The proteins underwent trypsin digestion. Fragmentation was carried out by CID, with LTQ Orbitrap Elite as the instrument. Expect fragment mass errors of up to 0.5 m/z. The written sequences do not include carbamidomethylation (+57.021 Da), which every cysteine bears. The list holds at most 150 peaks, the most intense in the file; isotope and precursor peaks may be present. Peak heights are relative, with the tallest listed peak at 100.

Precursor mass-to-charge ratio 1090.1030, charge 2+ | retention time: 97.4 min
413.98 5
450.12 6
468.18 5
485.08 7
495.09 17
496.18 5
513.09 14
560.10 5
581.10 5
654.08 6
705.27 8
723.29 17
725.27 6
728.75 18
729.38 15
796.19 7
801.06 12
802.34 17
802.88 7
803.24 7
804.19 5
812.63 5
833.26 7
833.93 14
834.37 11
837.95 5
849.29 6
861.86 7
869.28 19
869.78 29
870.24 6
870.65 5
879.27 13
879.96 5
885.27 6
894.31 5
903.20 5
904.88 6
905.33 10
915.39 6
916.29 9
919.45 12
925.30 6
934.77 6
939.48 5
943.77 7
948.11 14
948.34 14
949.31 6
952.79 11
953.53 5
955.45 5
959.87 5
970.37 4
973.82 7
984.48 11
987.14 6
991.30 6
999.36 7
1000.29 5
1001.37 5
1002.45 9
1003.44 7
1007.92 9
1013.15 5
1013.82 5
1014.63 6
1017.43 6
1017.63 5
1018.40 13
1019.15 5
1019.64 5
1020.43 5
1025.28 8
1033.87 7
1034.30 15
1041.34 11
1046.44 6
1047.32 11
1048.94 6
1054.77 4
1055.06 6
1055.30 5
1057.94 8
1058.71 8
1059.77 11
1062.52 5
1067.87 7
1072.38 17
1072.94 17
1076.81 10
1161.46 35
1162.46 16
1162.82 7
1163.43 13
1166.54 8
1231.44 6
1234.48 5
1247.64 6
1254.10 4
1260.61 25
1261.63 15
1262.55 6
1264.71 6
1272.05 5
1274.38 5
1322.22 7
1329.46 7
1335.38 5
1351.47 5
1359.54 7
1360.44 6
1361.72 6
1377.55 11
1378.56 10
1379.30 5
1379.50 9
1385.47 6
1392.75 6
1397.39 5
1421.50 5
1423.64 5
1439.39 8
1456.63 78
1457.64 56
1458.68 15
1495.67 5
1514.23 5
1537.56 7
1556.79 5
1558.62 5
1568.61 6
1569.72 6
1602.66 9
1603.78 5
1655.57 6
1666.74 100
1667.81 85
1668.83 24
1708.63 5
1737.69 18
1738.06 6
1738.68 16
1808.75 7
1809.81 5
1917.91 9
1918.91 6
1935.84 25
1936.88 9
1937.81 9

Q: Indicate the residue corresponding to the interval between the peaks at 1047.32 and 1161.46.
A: The residue matching the gap of 114.14 is asparagine (N), residue mass 114.04.

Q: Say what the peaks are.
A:
833.26,y7+
948.11,y8+ +D
1047.32,y9+ +V
1161.46,y10+ +N
1260.61,y11+ +V
1359.54,y12+ +V
1456.63,y13+ +P
728.75,y13++
1666.74,y15+ +PL
833.93,y15++
1737.69,y16+ +A
869.28,y16++
1808.75,y17+ +A
513.09,b6+
723.29,b8+ +PL
919.45,b10+ +PV
1018.40,b11+ +V
1935.84,b19+
495.09,b6-H2O+
705.27,b8-H2O+
802.34,b9-H2O+
1917.91,b19-H2O+
485.08,a6+
496.18,b6-H2O+ M+1
1162.46,y10+ M+1
1261.63,y11+ M+1
1360.44,y12+ M+1
1457.64,y13+ M+1
1667.81,y15+ M+1
1809.81,y17+ M+1
1936.88,b19+ M+1

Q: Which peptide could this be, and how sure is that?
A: {"LTGVAAPLPVVNVDTDM(ox)IIPK": 0.99}

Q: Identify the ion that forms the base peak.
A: m/z 1666.74 is labelled y15+, which refers to the last 15 residues (PLPVVNVDTDMIIPK), charge 1+.

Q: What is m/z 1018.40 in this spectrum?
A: mz=1018.40; ion=b11+; description=the first 11 residues (LTGVAAPLPVV), charge 1+

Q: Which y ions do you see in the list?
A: y7, y8, y9, y10, y11, y12, y13, y15, y16 and y17.

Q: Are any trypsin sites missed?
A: Zero missed sites.